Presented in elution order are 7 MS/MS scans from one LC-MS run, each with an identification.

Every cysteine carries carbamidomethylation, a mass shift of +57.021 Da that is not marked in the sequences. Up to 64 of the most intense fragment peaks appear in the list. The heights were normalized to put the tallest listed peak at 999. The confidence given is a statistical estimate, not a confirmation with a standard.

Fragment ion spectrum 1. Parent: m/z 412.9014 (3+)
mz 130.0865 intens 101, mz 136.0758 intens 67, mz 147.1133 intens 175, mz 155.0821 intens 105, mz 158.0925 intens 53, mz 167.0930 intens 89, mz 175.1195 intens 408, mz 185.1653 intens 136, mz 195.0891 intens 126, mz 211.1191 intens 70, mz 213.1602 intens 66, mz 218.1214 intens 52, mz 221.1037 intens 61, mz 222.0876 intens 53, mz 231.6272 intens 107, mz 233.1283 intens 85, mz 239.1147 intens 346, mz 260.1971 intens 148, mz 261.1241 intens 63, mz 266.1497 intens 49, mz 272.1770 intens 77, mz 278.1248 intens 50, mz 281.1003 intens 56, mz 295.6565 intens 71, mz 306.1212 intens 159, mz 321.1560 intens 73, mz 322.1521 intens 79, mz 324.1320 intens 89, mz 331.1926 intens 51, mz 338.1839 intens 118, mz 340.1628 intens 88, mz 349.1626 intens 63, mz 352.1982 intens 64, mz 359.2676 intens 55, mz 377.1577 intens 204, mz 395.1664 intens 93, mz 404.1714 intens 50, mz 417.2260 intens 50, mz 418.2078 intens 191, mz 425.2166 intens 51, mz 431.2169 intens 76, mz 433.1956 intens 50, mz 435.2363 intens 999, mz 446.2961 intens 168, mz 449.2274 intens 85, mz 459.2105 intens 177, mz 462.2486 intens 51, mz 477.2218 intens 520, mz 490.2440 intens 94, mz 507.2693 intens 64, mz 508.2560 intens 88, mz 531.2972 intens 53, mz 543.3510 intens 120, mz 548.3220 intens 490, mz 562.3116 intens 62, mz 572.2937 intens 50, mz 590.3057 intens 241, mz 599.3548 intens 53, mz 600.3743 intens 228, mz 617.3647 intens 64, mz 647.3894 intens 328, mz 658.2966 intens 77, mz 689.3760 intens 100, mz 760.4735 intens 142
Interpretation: THTHIVIPYR (0.99)
Ion assignments:
mz 130.0865 intens 101 unknown, mz 136.0758 intens 67 immonium Y, mz 147.1133 intens 175 unknown, mz 155.0821 intens 105 unknown, mz 158.0925 intens 53 y1-NH3+, mz 167.0930 intens 89 unknown, mz 175.1195 intens 408 y1+, mz 185.1653 intens 136 IV-CO internal, mz 195.0891 intens 126 unknown, mz 211.1191 intens 70 a2+, mz 213.1602 intens 66 IV internal, mz 218.1214 intens 52 y3++, mz 221.1037 intens 61 b2-H2O+, mz 222.0876 intens 53 unknown, mz 231.6272 intens 107 unknown, mz 233.1283 intens 85 PY-CO internal, mz 239.1147 intens 346 b2+, mz 260.1971 intens 148 unknown, mz 261.1241 intens 63 PY internal, mz 266.1497 intens 49 y4-NH3++, mz 272.1770 intens 77 unknown, mz 278.1248 intens 50 unknown, mz 281.1003 intens 56 unknown, mz 295.6565 intens 71 b5++, mz 306.1212 intens 159 unknown, mz 321.1560 intens 73 y2-NH3+, mz 322.1521 intens 79 b3-H2O+, mz 324.1320 intens 89 unknown, mz 331.1926 intens 51 unknown, mz 338.1839 intens 118 y2+, mz 340.1628 intens 88 b3+, mz 349.1626 intens 63 unknown, mz 352.1982 intens 64 THI internal, mz 359.2676 intens 55 unknown, mz 377.1577 intens 204 unknown, mz 395.1664 intens 93 unknown, mz 404.1714 intens 50 unknown, mz 417.2260 intens 50 y3-H2O+, mz 418.2078 intens 191 y3-NH3+, mz 425.2166 intens 51 unknown, mz 431.2169 intens 76 unknown, mz 433.1956 intens 50 unknown, mz 435.2363 intens 999 y3+, mz 446.2961 intens 168 unknown, mz 449.2274 intens 85 a4+, mz 459.2105 intens 177 b4-H2O+, mz 462.2486 intens 51 unknown, mz 477.2218 intens 520 b4+, mz 490.2440 intens 94 unknown, mz 507.2693 intens 64 unknown, mz 508.2560 intens 88 unknown, mz 531.2972 intens 53 y4-NH3+, mz 543.3510 intens 120 unknown, mz 548.3220 intens 490 y4+, mz 562.3116 intens 62 a5+, mz 572.2937 intens 50 b5-H2O+, mz 590.3057 intens 241 b5+, mz 599.3548 intens 53 unknown, mz 600.3743 intens 228 unknown, mz 617.3647 intens 64 unknown, mz 647.3894 intens 328 y5+, mz 658.2966 intens 77 unknown, mz 689.3760 intens 100 b6+, mz 760.4735 intens 142 y6+

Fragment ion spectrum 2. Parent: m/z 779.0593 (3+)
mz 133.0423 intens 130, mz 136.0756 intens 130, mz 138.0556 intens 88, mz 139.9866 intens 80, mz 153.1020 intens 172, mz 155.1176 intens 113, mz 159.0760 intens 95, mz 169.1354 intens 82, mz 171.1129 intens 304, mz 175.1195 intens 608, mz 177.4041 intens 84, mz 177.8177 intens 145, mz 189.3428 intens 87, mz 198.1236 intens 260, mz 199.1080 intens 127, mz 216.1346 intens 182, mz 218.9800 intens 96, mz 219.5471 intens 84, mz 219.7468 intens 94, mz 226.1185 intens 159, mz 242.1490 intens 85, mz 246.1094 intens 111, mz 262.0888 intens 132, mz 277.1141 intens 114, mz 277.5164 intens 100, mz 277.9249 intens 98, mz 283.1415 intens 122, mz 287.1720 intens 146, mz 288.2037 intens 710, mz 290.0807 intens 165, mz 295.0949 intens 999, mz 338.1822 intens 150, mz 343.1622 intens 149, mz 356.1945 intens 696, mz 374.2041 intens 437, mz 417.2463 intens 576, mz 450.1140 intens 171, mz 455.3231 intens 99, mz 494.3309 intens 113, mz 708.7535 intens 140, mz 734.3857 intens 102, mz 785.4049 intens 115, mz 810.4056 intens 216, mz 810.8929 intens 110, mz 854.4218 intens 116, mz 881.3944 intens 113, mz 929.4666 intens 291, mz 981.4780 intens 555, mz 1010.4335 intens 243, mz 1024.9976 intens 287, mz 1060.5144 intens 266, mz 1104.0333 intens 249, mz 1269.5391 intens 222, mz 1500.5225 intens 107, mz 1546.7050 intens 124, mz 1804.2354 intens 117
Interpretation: KSASPSASPVVCYQANRDELR (0.90)
Ion assignments:
mz 133.0423 intens 130 immonium C(cam), mz 136.0756 intens 130 immonium Y, mz 138.0556 intens 88 unknown, mz 139.9866 intens 80 unknown, mz 153.1020 intens 172 unknown, mz 155.1176 intens 113 unknown, mz 159.0760 intens 95 SA internal, mz 169.1354 intens 82 unknown, mz 171.1129 intens 304 unknown, mz 175.1195 intens 608 y1+, mz 177.4041 intens 84 unknown, mz 177.8177 intens 145 unknown, mz 189.3428 intens 87 unknown, mz 198.1236 intens 260 b2-H2O+, mz 199.1080 intens 127 b2-NH3+, mz 216.1346 intens 182 b2+, mz 218.9800 intens 96 unknown, mz 219.5471 intens 84 unknown, mz 219.7468 intens 94 unknown, mz 226.1185 intens 159 unknown, mz 242.1490 intens 85 unknown, mz 246.1094 intens 111 SAS internal, mz 262.0888 intens 132 unknown, mz 277.1141 intens 114 unknown, mz 277.5164 intens 100 unknown, mz 277.9249 intens 98 unknown, mz 283.1415 intens 122 unknown, mz 287.1720 intens 146 b3+, mz 288.2037 intens 710 y2+, mz 290.0807 intens 165 unknown, mz 295.0949 intens 999 unknown, mz 338.1822 intens 150 unknown, mz 343.1622 intens 149 SASP internal, mz 356.1945 intens 696 b4-H2O+, mz 374.2041 intens 437 b4+, mz 417.2463 intens 576 y3+, mz 450.1140 intens 171 unknown, mz 455.3231 intens 99 unknown, mz 494.3309 intens 113 unknown, mz 708.7535 intens 140 unknown, mz 734.3857 intens 102 unknown, mz 785.4049 intens 115 unknown, mz 810.4056 intens 216 y13++, mz 810.8929 intens 110 unknown, mz 854.4218 intens 116 unknown, mz 881.3944 intens 113 unknown, mz 929.4666 intens 291 unknown, mz 981.4780 intens 555 y17++, mz 1010.4335 intens 243 unknown, mz 1024.9976 intens 287 y18++, mz 1060.5144 intens 266 y19++, mz 1104.0333 intens 249 y20++, mz 1269.5391 intens 222 unknown, mz 1500.5225 intens 107 unknown, mz 1546.7050 intens 124 unknown, mz 1804.2354 intens 117 unknown

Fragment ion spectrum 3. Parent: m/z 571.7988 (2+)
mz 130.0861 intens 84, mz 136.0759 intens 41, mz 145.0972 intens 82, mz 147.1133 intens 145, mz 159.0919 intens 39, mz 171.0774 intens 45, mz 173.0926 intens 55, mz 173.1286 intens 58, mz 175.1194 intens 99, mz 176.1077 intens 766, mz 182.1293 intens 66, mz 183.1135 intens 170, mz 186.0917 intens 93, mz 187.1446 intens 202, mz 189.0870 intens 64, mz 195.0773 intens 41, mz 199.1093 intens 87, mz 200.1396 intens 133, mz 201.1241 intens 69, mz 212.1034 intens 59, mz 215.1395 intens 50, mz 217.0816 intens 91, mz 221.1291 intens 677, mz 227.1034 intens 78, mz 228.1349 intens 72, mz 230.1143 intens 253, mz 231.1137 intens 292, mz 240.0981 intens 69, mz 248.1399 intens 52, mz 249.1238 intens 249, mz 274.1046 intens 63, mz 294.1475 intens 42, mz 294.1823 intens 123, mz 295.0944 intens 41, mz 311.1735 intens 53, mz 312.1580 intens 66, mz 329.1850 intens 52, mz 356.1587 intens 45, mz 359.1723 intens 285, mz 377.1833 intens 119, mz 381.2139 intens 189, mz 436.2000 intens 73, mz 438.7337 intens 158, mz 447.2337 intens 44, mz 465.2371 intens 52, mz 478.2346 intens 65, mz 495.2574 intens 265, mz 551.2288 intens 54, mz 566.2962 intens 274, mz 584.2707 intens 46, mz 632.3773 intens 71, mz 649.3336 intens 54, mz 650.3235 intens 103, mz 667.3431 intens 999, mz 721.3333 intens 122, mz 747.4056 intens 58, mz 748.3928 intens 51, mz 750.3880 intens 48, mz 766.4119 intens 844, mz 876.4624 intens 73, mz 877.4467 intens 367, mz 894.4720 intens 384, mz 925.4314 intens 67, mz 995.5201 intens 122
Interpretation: FTQVTANSFK (0.99)
Ion assignments:
mz 130.0861 intens 84 y1-NH3+, mz 136.0759 intens 41 unknown, mz 145.0972 intens 82 TA-CO internal, mz 147.1133 intens 145 y1+, mz 159.0919 intens 39 unknown, mz 171.0774 intens 45 unknown, mz 173.0926 intens 55 TA internal, mz 173.1286 intens 58 VT-CO internal, mz 175.1194 intens 99 unknown, mz 176.1077 intens 766 unknown, mz 182.1293 intens 66 unknown, mz 183.1135 intens 170 VT-H2O internal, mz 186.0917 intens 93 unknown, mz 187.1446 intens 202 unknown, mz 189.0870 intens 64 unknown, mz 195.0773 intens 41 unknown, mz 199.1093 intens 87 unknown, mz 200.1396 intens 133 QV-CO internal, mz 201.1241 intens 69 VT internal, mz 212.1034 intens 59 TQ-H2O internal, mz 215.1395 intens 50 unknown, mz 217.0816 intens 91 unknown, mz 221.1291 intens 677 a2+, mz 227.1034 intens 78 unknown, mz 228.1349 intens 72 QV internal, mz 230.1143 intens 253 TQ internal, mz 231.1137 intens 292 b2-H2O+, mz 240.0981 intens 69 unknown, mz 248.1399 intens 52 unknown, mz 249.1238 intens 249 b2+, mz 274.1046 intens 63 unknown, mz 294.1475 intens 42 unknown, mz 294.1823 intens 123 y2+, mz 295.0944 intens 41 unknown, mz 311.1735 intens 53 TQV-H2O internal, mz 312.1580 intens 66 unknown, mz 329.1850 intens 52 TQV internal, mz 356.1587 intens 45 unknown, mz 359.1723 intens 285 b3-H2O+, mz 377.1833 intens 119 b3+, mz 381.2139 intens 189 y3+, mz 436.2000 intens 73 unknown, mz 438.7337 intens 158 y8-H2O++, mz 447.2337 intens 44 unknown, mz 465.2371 intens 52 unknown, mz 478.2346 intens 65 y4-NH3+, mz 495.2574 intens 265 y4+, mz 551.2288 intens 54 unknown, mz 566.2962 intens 274 y5+, mz 584.2707 intens 46 unknown, mz 632.3773 intens 71 unknown, mz 649.3336 intens 54 y6-H2O+, mz 650.3235 intens 103 unknown, mz 667.3431 intens 999 y6+, mz 721.3333 intens 122 unknown, mz 747.4056 intens 58 unknown, mz 748.3928 intens 51 unknown, mz 750.3880 intens 48 unknown, mz 766.4119 intens 844 y7+, mz 876.4624 intens 73 y8-H2O+, mz 877.4467 intens 367 y8-NH3+, mz 894.4720 intens 384 y8+, mz 925.4314 intens 67 unknown, mz 995.5201 intens 122 y9+

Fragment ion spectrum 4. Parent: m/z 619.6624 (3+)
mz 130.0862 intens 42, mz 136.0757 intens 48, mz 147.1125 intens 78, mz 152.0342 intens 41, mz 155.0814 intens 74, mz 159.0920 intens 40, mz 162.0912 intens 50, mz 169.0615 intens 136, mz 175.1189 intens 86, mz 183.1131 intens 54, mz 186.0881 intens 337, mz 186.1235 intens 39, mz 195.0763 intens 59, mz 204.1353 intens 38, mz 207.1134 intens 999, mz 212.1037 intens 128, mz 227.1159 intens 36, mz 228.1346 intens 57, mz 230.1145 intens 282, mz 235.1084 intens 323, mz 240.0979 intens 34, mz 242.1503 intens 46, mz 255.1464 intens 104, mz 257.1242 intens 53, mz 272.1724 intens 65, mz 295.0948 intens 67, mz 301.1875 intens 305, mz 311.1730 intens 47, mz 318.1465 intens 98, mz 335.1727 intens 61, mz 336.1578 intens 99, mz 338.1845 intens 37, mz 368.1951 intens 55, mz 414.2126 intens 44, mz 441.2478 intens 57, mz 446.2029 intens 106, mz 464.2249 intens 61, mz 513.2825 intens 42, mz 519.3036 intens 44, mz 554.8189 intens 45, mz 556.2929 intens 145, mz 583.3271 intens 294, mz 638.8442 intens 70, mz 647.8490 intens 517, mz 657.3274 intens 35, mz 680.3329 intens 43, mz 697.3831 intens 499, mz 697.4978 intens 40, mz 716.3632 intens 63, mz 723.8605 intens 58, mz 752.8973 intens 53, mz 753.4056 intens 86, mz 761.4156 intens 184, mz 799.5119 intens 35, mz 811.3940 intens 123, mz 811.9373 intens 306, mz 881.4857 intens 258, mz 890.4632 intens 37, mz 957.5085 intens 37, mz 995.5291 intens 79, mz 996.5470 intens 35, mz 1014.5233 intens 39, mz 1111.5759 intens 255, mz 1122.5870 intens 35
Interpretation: SFTQVEGARPPSTQVPR (0.99)
Ion assignments:
mz 130.0862 intens 42 unknown, mz 136.0757 intens 48 unknown, mz 147.1125 intens 78 unknown, mz 152.0342 intens 41 unknown, mz 155.0814 intens 74 unknown, mz 159.0920 intens 40 unknown, mz 162.0912 intens 50 unknown, mz 169.0615 intens 136 unknown, mz 175.1189 intens 86 y1+, mz 183.1131 intens 54 unknown, mz 186.0881 intens 337 unknown, mz 186.1235 intens 39 y3++, mz 195.0763 intens 59 unknown, mz 204.1353 intens 38 unknown, mz 207.1134 intens 999 a2+, mz 212.1037 intens 128 TQ-H2O internal, mz 227.1159 intens 36 unknown, mz 228.1346 intens 57 QV internal, mz 230.1145 intens 282 TQ internal, mz 235.1084 intens 323 b2+, mz 240.0979 intens 34 unknown, mz 242.1503 intens 46 unknown, mz 255.1464 intens 104 y2-NH3+, mz 257.1242 intens 53 unknown, mz 272.1724 intens 65 y2+, mz 295.0948 intens 67 unknown, mz 301.1875 intens 305 unknown, mz 311.1730 intens 47 unknown, mz 318.1465 intens 98 b3-H2O+, mz 335.1727 intens 61 unknown, mz 336.1578 intens 99 b3+, mz 338.1845 intens 37 unknown, mz 368.1951 intens 55 unknown, mz 414.2126 intens 44 EGAR internal, mz 441.2478 intens 57 y8++, mz 446.2029 intens 106 b4-H2O+, mz 464.2249 intens 61 unknown, mz 513.2825 intens 42 unknown, mz 519.3036 intens 44 y9++, mz 554.8189 intens 45 y10++, mz 556.2929 intens 145 unknown, mz 583.3271 intens 294 y11++, mz 638.8442 intens 70 y12-H2O++, mz 647.8490 intens 517 y12++, mz 657.3274 intens 35 unknown, mz 680.3329 intens 43 unknown, mz 697.3831 intens 499 y13++, mz 697.4978 intens 40 unknown, mz 716.3632 intens 63 unknown, mz 723.8605 intens 58 unknown, mz 752.8973 intens 53 y14-NH3++, mz 753.4056 intens 86 y14-NH3++ iso1, mz 761.4156 intens 184 y14++, mz 799.5119 intens 35 unknown, mz 811.3940 intens 123 unknown, mz 811.9373 intens 306 y15++, mz 881.4857 intens 258 y8+, mz 890.4632 intens 37 unknown, mz 957.5085 intens 37 unknown, mz 995.5291 intens 79 unknown, mz 996.5470 intens 35 unknown, mz 1014.5233 intens 39 unknown, mz 1111.5759 intens 255 unknown, mz 1122.5870 intens 35 unknown

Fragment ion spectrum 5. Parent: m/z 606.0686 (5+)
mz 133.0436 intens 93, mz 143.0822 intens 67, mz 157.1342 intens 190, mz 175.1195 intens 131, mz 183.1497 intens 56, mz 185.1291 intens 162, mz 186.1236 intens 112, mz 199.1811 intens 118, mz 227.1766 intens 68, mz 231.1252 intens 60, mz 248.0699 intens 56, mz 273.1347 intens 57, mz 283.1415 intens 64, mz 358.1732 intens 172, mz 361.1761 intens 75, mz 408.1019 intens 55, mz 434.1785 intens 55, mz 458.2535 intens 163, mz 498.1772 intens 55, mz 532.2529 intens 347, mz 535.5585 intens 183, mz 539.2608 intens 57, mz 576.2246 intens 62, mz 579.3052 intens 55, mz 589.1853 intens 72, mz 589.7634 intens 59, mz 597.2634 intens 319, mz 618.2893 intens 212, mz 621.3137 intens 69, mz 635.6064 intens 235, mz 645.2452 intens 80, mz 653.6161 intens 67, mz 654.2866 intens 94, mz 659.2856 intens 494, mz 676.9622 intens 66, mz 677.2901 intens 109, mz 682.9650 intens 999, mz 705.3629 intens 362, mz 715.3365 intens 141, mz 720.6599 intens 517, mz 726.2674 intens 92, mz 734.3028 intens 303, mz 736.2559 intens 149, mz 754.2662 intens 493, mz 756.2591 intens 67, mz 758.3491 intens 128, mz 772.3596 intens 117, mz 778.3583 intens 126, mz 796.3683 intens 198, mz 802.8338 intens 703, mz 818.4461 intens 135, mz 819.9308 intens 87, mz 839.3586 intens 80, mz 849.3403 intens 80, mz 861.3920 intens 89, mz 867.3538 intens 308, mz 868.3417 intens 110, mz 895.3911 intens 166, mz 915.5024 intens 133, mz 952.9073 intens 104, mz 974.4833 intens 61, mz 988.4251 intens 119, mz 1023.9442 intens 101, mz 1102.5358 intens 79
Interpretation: CSCAAGFLLAADGKHCEDVNECETRR (0.99)
Ion assignments:
mz 133.0436 intens 93 a1+, mz 143.0822 intens 67 AA internal, mz 157.1342 intens 190 LA-CO internal, mz 175.1195 intens 131 y1+, mz 183.1497 intens 56 unknown, mz 185.1291 intens 162 LA internal, mz 186.1236 intens 112 GK internal, mz 199.1811 intens 118 LL-CO internal, mz 227.1766 intens 68 LL internal, mz 231.1252 intens 60 unknown, mz 248.0699 intens 56 b2+, mz 273.1347 intens 57 unknown, mz 283.1415 intens 64 unknown, mz 358.1732 intens 172 unknown, mz 361.1761 intens 75 y5++, mz 408.1019 intens 55 b3+, mz 434.1785 intens 55 unknown, mz 458.2535 intens 163 unknown, mz 498.1772 intens 55 unknown, mz 532.2529 intens 347 y8++, mz 535.5585 intens 183 y12+++, mz 539.2608 intens 57 unknown, mz 576.2246 intens 62 unknown, mz 579.3052 intens 55 unknown, mz 589.1853 intens 72 b6-H2O+, mz 589.7634 intens 59 y9++, mz 597.2634 intens 319 y14+++, mz 618.2893 intens 212 unknown, mz 621.3137 intens 69 unknown, mz 635.6064 intens 235 y15+++, mz 645.2452 intens 80 unknown, mz 653.6161 intens 67 unknown, mz 654.2866 intens 94 y10++, mz 659.2856 intens 494 y16+++, mz 676.9622 intens 66 unknown, mz 677.2901 intens 109 unknown, mz 682.9650 intens 999 y17+++, mz 705.3629 intens 362 unknown, mz 715.3365 intens 141 unknown, mz 720.6599 intens 517 y18+++, mz 726.2674 intens 92 a7+, mz 734.3028 intens 303 y11++, mz 736.2559 intens 149 b7-H2O+, mz 754.2662 intens 493 b7+, mz 756.2591 intens 67 unknown, mz 758.3491 intens 128 y19+++, mz 772.3596 intens 117 unknown, mz 778.3583 intens 126 unknown, mz 796.3683 intens 198 unknown, mz 802.8338 intens 703 y12++, mz 818.4461 intens 135 unknown, mz 819.9308 intens 87 unknown, mz 839.3586 intens 80 a8+, mz 849.3403 intens 80 b8-H2O+, mz 861.3920 intens 89 unknown, mz 867.3538 intens 308 b8+, mz 868.3417 intens 110 unknown, mz 895.3911 intens 166 y14++, mz 915.5024 intens 133 unknown, mz 952.9073 intens 104 y15++, mz 974.4833 intens 61 unknown, mz 988.4251 intens 119 y16++, mz 1023.9442 intens 101 y17++, mz 1102.5358 intens 79 unknown

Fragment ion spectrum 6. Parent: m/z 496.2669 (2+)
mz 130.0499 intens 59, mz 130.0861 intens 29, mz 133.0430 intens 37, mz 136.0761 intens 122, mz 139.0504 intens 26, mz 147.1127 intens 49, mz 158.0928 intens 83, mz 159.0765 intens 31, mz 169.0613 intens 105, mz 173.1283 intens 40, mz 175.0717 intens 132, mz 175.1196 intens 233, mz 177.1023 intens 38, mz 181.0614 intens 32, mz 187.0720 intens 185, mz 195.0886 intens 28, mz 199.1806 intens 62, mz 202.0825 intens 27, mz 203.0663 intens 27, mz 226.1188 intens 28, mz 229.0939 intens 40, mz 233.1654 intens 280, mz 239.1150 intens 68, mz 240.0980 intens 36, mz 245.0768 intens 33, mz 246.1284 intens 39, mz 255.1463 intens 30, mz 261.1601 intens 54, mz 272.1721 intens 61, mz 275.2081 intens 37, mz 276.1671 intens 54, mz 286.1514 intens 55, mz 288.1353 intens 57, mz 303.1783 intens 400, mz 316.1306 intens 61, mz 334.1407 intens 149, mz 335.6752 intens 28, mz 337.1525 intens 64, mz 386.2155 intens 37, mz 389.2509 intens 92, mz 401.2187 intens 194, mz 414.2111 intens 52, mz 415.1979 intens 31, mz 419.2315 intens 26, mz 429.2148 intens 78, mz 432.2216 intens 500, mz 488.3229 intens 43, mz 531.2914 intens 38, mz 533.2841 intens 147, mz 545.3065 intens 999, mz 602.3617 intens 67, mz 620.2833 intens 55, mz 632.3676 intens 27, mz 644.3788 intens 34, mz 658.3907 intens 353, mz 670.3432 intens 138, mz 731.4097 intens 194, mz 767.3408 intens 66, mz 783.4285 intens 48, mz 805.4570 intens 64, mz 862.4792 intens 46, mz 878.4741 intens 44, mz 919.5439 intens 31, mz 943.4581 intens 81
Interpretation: EGFILEGAR (0.99)
Ion assignments:
mz 130.0499 intens 59 unknown, mz 130.0861 intens 29 unknown, mz 133.0430 intens 37 unknown, mz 136.0761 intens 122 unknown, mz 139.0504 intens 26 unknown, mz 147.1127 intens 49 unknown, mz 158.0928 intens 83 y1-NH3+, mz 159.0765 intens 31 a2+, mz 169.0613 intens 105 b2-H2O+, mz 173.1283 intens 40 unknown, mz 175.0717 intens 132 unknown, mz 175.1196 intens 233 y1+, mz 177.1023 intens 38 unknown, mz 181.0614 intens 32 unknown, mz 187.0720 intens 185 b2+, mz 195.0886 intens 28 unknown, mz 199.1806 intens 62 unknown, mz 202.0825 intens 27 unknown, mz 203.0663 intens 27 unknown, mz 226.1188 intens 28 unknown, mz 229.0939 intens 40 unknown, mz 233.1654 intens 280 FI-CO internal, mz 239.1150 intens 68 unknown, mz 240.0980 intens 36 unknown, mz 245.0768 intens 33 unknown, mz 246.1284 intens 39 unknown, mz 255.1463 intens 30 unknown, mz 261.1601 intens 54 FI internal, mz 272.1721 intens 61 unknown, mz 275.2081 intens 37 unknown, mz 276.1671 intens 54 unknown, mz 286.1514 intens 55 y3-NH3+, mz 288.1353 intens 57 unknown, mz 303.1783 intens 400 y3+, mz 316.1306 intens 61 b3-H2O+, mz 334.1407 intens 149 b3+, mz 335.6752 intens 28 unknown, mz 337.1525 intens 64 unknown, mz 386.2155 intens 37 unknown, mz 389.2509 intens 92 unknown, mz 401.2187 intens 194 unknown, mz 414.2111 intens 52 y4-H2O+, mz 415.1979 intens 31 y4-NH3+, mz 419.2315 intens 26 unknown, mz 429.2148 intens 78 b4-H2O+, mz 432.2216 intens 500 y4+, mz 488.3229 intens 43 unknown, mz 531.2914 intens 38 unknown, mz 533.2841 intens 147 unknown, mz 545.3065 intens 999 y5+, mz 602.3617 intens 67 unknown, mz 620.2833 intens 55 unknown, mz 632.3676 intens 27 unknown, mz 644.3788 intens 34 unknown, mz 658.3907 intens 353 y6+, mz 670.3432 intens 138 unknown, mz 731.4097 intens 194 unknown, mz 767.3408 intens 66 unknown, mz 783.4285 intens 48 unknown, mz 805.4570 intens 64 y7+, mz 862.4792 intens 46 y8+, mz 878.4741 intens 44 unknown, mz 919.5439 intens 31 unknown, mz 943.4581 intens 81 unknown
Likely co-fragmented peptide: DSNNLCLHFNPR [z=3] - b2+ 203.0663, y2+ 272.1721, y3+ 386.2155, y4+ 533.2841, y5+ 670.3432, y6+ 783.4285, y7+ 943.4581

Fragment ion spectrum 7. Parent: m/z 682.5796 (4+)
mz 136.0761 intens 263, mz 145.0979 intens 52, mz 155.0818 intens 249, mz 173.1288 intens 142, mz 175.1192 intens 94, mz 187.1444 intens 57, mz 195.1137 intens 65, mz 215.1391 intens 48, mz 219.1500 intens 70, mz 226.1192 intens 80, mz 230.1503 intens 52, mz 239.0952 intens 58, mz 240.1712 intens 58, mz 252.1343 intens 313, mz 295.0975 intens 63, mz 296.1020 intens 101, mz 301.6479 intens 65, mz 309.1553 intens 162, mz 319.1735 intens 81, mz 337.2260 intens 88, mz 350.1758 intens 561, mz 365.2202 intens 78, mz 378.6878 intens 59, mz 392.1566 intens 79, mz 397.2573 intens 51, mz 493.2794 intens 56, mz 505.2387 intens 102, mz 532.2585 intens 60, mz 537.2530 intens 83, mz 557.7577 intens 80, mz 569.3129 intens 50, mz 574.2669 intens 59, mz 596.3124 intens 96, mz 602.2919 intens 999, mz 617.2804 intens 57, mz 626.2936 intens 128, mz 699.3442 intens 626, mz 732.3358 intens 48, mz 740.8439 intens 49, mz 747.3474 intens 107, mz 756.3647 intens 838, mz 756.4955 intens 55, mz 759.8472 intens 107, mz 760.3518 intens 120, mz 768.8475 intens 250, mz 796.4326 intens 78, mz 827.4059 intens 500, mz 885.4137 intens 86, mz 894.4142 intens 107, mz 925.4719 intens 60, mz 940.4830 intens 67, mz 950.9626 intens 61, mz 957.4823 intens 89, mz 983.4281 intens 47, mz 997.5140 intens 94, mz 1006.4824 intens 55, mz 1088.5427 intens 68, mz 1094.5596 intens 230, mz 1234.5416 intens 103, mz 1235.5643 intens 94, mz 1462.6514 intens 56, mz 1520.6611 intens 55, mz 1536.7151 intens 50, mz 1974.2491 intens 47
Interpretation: QGPSGSSGERGPPGPMGPPGLAGPPGESGR (0.90)
Ion assignments:
mz 136.0761 intens 263 unknown, mz 145.0979 intens 52 unknown, mz 155.0818 intens 249 GP internal, mz 173.1288 intens 142 unknown, mz 175.1192 intens 94 y1+, mz 187.1444 intens 57 unknown, mz 195.1137 intens 65 PP internal, mz 215.1391 intens 48 unknown, mz 219.1500 intens 70 unknown, mz 226.1192 intens 80 AGP internal, mz 230.1503 intens 52 unknown, mz 239.0952 intens 58 unknown, mz 240.1712 intens 58 unknown, mz 252.1343 intens 313 GPP internal, mz 295.0975 intens 63 unknown, mz 296.1020 intens 101 unknown, mz 301.6479 intens 65 y6++, mz 309.1553 intens 162 GPPG internal, mz 319.1735 intens 81 y3+, mz 337.2260 intens 88 unknown, mz 350.1758 intens 561 y7++, mz 365.2202 intens 78 PPGL internal, mz 378.6878 intens 59 y8++, mz 392.1566 intens 79 unknown, mz 397.2573 intens 51 unknown, mz 493.2794 intens 56 PPGLAG internal, mz 505.2387 intens 102 y5+, mz 532.2585 intens 60 unknown, mz 537.2530 intens 83 PPGPMG internal, mz 557.7577 intens 80 unknown, mz 569.3129 intens 50 unknown, mz 574.2669 intens 59 unknown, mz 596.3124 intens 96 y13++, mz 602.2919 intens 999 y6+, mz 617.2804 intens 57 b14-H2O++, mz 626.2936 intens 128 b14++, mz 699.3442 intens 626 y7+, mz 732.3358 intens 48 unknown, mz 740.8439 intens 49 unknown, mz 747.3474 intens 107 unknown, mz 756.3647 intens 838 y8+, mz 756.4955 intens 55 unknown, mz 759.8472 intens 107 b17-H2O++, mz 760.3518 intens 120 b17-H2O++ iso1, mz 768.8475 intens 250 b17++, mz 796.4326 intens 78 unknown, mz 827.4059 intens 500 y9+, mz 885.4137 intens 86 b20-H2O++, mz 894.4142 intens 107 b20++, mz 925.4719 intens 60 unknown, mz 940.4830 intens 67 y10+, mz 950.9626 intens 61 b21++, mz 957.4823 intens 89 unknown, mz 983.4281 intens 47 b11-NH3+, mz 997.5140 intens 94 y11+, mz 1006.4824 intens 55 b23-NH3++, mz 1088.5427 intens 68 unknown, mz 1094.5596 intens 230 y12+, mz 1234.5416 intens 103 b14-NH3+, mz 1235.5643 intens 94 unknown, mz 1462.6514 intens 56 b16-NH3+, mz 1520.6611 intens 55 unknown, mz 1536.7151 intens 50 b17+, mz 1974.2491 intens 47 unknown

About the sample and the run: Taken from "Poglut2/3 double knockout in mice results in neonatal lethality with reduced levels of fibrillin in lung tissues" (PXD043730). Origin (species): Mus musculus. Proteins were subjected to digestion with trypsin. Mass spectrometer: Q Exactive. Fragmentation method: HCD.